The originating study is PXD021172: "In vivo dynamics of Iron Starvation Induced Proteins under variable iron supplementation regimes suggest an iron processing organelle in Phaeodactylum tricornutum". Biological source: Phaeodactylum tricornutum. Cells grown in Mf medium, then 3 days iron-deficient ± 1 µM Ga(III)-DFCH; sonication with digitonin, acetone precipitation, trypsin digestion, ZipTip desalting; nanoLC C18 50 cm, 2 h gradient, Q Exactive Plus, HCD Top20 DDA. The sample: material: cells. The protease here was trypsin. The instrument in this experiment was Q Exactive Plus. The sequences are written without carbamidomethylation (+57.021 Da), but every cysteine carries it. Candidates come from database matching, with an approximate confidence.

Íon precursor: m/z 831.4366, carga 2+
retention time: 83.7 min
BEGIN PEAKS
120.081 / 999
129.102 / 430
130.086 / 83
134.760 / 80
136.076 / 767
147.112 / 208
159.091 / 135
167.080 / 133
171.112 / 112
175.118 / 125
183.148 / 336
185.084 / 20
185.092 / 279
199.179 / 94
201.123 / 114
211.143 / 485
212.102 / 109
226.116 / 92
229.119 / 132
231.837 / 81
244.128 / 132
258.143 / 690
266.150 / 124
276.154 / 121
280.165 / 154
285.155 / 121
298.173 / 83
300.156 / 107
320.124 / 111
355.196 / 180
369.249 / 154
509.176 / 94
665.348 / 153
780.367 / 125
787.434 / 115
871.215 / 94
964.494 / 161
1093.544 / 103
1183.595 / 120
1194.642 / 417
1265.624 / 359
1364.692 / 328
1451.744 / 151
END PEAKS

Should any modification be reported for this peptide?
The answer is no.

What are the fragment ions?
120.081,imm(F)
258.143,y2-H2O
211.143,b2
129.102,y1-H2O
1265.624,y11
183.148,a2
1364.692,y12
185.092,PS internal
147.112,y1
355.196,PSVA internal
964.494,y8
280.165,b3-H2O
665.348,y5
1451.744,y13
167.080,PS-H2O internal
229.119,DL internal
780.367,y6
276.154,y2
201.123,DL-CO internal
171.112,VA internal
300.156,LAD internal
1093.544,y9
298.173,b3
130.086,y1-NH3

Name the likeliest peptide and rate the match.
LPSVATELADLFEEK - 99%